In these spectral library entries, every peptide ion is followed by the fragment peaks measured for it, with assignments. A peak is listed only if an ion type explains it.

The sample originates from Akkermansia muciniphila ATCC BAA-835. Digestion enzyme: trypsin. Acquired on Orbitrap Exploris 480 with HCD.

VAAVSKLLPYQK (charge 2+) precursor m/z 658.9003
101.071 115 Imm-Q
129.102 999 y1-H2O
130.086 111 y1-NH3
143.118 265 a2
147.113 181 y1
171.113 398 b2
242.151 491 b3
257.162 74 y2-H2O
258.143 128 y2-NH3
275.171 92 y2
313.223 135 a4
341.218 81 b4
389.183 98 int(PYQ)
488.792 59 y8²⁺
535.287 688 y4
538.328 132 y9²⁺
573.848 275 y10²⁺
609.368 256 y11²⁺
648.372 196 y5
651.428 57 b7-H2O
669.436 163 b7
761.463 188 y6
782.521 199 b8
889.552 144 y7
976.584 542 y8
1042.639 77 b10
1075.646 151 y9
1146.694 192 y10
Reliability: near certain

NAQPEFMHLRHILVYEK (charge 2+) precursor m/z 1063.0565
101.071 511 Imm-Q
129.102 99 y1-H2O
147.113 121 y1
158.092 149 a2
186.087 218 b2
258.145 89 y2-H2O
276.156 136 y2
297.119 114 b3-NH3
314.146 564 b3
374.170 83 int(PEF)
439.219 706 y3
538.288 431 y4
651.371 387 y5
681.331 182 b11²⁺
737.873 302 b12²⁺
764.456 94 y6
793.438 90 y12²⁺
794.416 471 b13²⁺
843.949 507 b14²⁺
844.451 636 b14²⁺ isotope
897.972 117 y14-NH3²⁺
901.515 108 y7
906.488 717 y14²⁺
906.986 999 y14²⁺ isotope
925.482 248 b15²⁺
925.981 390 b15²⁺ isotope
955.410 89 b8
962.005 236 y15-NH3²⁺
970.516 88 y15²⁺
971.013 139 y15²⁺ isotope
990.003 360 b16²⁺
990.504 612 b16²⁺ isotope
1170.701 133 y9
1224.594 110 b10
1307.761 185 y10
1438.798 106 y11
1474.740 140 b12
1475.738 142 b12 isotope
1587.824 131 b13
1686.893 143 b14
1687.884 168 b14 isotope
1811.976 286 y14
Reliability: near certain

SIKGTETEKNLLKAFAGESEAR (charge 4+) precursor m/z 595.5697
102.055 185 Imm-E
120.081 450 Imm-F
173.128 999 a2
175.119 194 y1
191.118 172 int(AF-CO)
200.139 125 int(KA)
201.126 129 b2
219.112 94 int(AF)
228.134 100 int(NL)
246.156 305 y2
462.231 338 y4
533.270 95 y10²⁺
589.810 94 y11²⁺
591.276 163 y5
601.324 105 b11²⁺
646.353 847 y12²⁺
648.290 826 y6
657.871 179 b12²⁺
684.354 245 y19³⁺
703.376 190 y13²⁺
719.332 726 y7
727.049 511 y20³⁺
767.425 121 y14²⁺
846.419 90 b8
866.399 390 y8
937.437 406 y9
1065.537 149 y10
Reliability: near certain

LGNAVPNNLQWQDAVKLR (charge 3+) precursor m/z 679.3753
101.071 84 Imm-Q
171.113 79 b2
175.119 265 y1
243.109 142 int(GNA)
285.156 234 b3
326.145 162 int(PNN)
328.198 91 a4
356.193 233 b4
416.300 76 y3
427.268 84 a5
439.233 113 int(PNNL)
455.266 73 b5
567.286 82 int(PNNLQ)
586.404 108 y5
701.433 152 y6
782.918 141 y13-NH3²⁺
783.419 152 y13-NH3²⁺ isotope
791.429 999 y13²⁺
829.495 180 y7
840.964 92 y14²⁺
841.463 126 y14²⁺ isotope
1015.568 267 y8
1143.632 216 y9
Reliability: near certain